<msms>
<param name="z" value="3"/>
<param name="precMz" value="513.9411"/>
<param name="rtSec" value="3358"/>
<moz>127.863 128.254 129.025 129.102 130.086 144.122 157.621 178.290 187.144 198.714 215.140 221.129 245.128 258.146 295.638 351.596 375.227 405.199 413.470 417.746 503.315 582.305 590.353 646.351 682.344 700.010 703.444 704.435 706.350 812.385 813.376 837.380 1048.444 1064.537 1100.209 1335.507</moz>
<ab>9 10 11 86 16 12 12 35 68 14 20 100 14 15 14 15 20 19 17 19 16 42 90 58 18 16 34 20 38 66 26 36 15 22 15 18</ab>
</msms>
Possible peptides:
1. TFKVDDMLSKVEK: 99%
Chemical formula: C68H114N16O22S | Calculated monoisotopic mass: 1538.8014 Da | Explained intensity: 56% | Bonds covered: 8 of 12 | Precursor neutral mass: 1538.801 Da
Annotated peaks:
ion	m/z
a2	221.129
y5	590.353
y1-H2O	129.102
y11 2+	646.351
y10 2+	582.305
b6	706.350
b7	837.380
y6	703.444
y9	1064.537
y3	375.227
y7 2+	417.746
y4	503.315
y1-NH3	130.086
y2-H2O	258.146

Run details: Derived from Homo sapiens. Digestion protease: trypsin. Acquisition details: instrument LTQ Orbitrap, fragmentation HCD.